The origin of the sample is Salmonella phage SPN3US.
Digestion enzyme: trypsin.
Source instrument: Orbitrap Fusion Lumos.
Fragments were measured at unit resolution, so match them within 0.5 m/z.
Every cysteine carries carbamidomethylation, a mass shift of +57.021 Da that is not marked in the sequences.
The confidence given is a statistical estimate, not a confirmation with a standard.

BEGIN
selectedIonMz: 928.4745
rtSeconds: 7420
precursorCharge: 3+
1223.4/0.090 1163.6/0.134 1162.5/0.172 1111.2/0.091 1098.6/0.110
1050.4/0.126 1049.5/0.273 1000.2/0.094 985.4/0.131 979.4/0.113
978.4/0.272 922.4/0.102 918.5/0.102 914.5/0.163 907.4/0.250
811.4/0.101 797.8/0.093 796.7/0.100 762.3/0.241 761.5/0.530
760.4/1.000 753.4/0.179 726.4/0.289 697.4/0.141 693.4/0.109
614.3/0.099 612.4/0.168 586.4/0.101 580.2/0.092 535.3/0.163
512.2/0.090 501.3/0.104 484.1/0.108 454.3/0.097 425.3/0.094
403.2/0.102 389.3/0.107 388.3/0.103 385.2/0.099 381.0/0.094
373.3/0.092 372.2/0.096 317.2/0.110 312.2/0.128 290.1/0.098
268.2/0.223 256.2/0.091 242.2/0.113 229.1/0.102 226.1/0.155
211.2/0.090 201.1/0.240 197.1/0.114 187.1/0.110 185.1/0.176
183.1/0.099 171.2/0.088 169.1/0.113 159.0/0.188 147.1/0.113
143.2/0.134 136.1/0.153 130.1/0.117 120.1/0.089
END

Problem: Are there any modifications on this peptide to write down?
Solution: Yes. The peptide carries the following: oxidation on M18.

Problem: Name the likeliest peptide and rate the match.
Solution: EVDWTQLDHVIDAVIAAM[Oxidation]PQFAGIK
Certainty: 99%

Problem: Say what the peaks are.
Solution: 147.1 is y1 +K, 317.2 is y3 +GI, 388.3 is y4 +A, 535.3 is y5 +F, 268.2 is y5++, 760.4 is y7 +PQ, 907.4 is y8 +M[Oxidation], 454.3 is y8++, 978.4 is y9 +A, 1049.5 is y10 +A, 1162.5 is y11 +I, 229.1 is b2 +EV, 612.4 is b10++, 726.4 is b12++ +ID, 811.4 is b14++ +AV, 130.1 is y1-NH3, 201.1 is a2, 922.4 is precursor-H2O+++, 120.1 is F immonium, 159.0 is W immonium, 761.5 is y7 isotope, 979.4 is y9 isotope, 1050.4 is y10 isotope, 1163.6 is y11 isotope